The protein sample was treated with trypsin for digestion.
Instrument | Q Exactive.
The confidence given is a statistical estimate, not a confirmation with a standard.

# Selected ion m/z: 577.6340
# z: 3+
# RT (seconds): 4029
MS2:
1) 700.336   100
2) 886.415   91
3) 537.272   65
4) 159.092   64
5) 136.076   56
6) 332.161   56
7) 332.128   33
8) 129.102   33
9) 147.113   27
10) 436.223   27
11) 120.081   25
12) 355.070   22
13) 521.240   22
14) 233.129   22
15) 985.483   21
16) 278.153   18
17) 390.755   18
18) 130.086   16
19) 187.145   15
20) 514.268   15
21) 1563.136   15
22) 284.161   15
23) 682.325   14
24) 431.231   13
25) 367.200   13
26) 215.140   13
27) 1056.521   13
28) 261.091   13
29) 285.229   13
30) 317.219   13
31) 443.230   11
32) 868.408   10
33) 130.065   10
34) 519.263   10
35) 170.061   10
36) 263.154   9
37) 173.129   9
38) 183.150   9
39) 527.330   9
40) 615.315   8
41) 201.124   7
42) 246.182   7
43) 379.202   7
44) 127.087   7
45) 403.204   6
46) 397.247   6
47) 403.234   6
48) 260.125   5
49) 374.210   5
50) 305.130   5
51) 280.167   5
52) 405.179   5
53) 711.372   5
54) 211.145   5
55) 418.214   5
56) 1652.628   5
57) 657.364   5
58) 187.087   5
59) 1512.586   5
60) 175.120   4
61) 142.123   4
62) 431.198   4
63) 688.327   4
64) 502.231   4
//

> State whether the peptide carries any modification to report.
Nope.

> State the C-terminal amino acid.
K (lysine).

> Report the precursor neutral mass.
The neutral mass is 1729.880 Da, from (m/z − 1.00728) × 3.

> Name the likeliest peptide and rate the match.
ITSLPYAVWYTGTMK, probability 0.99

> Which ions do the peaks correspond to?
y1-H2O = 129.102, y1-NH3 = 130.086, Imm-Y = 136.076, y1 = 147.113, Imm-W = 159.092, internal SL-CO = 173.129, internal LP-CO = 183.150, a2 = 187.145, internal SL = 201.124, internal LP = 211.145, b2 = 215.140, internal TGT = 260.125, y2 = 278.153, b3-H2O = 284.161, internal PYA = 332.161, internal LPY = 374.210, y3 = 379.202, b4-H2O = 397.247, y4-H2O = 418.214, internal PYAV = 431.231, y4 = 436.223, y5-H2O = 519.263, y5 = 537.272, b6-H2O = 657.364, y6-H2O = 682.325, y6 = 700.336, y7-H2O = 868.408, y7 = 886.415, y8 = 985.483, y9 = 1056.521